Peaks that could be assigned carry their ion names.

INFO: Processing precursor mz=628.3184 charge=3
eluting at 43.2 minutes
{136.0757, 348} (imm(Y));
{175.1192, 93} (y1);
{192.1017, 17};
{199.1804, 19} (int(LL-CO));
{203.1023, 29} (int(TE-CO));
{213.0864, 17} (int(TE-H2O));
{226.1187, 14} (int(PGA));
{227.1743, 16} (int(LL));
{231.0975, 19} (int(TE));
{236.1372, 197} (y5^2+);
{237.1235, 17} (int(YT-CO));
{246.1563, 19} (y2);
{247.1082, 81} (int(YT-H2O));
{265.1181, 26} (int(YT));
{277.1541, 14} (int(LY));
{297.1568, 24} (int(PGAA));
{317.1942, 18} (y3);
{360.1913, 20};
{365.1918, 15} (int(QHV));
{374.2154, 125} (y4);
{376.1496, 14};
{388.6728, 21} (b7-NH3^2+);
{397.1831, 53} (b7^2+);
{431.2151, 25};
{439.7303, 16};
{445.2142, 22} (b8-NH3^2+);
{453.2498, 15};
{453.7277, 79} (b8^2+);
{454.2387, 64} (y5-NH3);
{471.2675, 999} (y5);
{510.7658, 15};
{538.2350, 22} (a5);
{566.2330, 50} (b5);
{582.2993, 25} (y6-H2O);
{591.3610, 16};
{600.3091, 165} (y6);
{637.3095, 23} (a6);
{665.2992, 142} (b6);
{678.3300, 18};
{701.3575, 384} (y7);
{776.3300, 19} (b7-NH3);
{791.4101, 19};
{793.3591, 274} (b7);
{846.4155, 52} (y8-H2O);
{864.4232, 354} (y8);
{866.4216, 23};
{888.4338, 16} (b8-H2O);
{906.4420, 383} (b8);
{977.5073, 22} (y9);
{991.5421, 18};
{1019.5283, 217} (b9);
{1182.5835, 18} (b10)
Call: DGQQHVQLLYTEPGAAR, probability 99%
Formula: C81H127N25O27
Theoretical neutral mass: 1881.9333 Da
Mass error: +0.0 ppm
Backbone bonds with an ion: 12 of 16
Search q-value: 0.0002
Neutral mass: 1881.933 Da

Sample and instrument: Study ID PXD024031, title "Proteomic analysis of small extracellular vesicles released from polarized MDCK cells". The biological source of the sample is Canis lupus familiaris. Recorded for this sample: strain: MDCK; material: small extracellular vesicles (100,000 g pellet) from conditioned medium; medium: culture medium without fetal bovine serum. Proteins were digested with trypsin. MS/MS acquired on Q Exactive.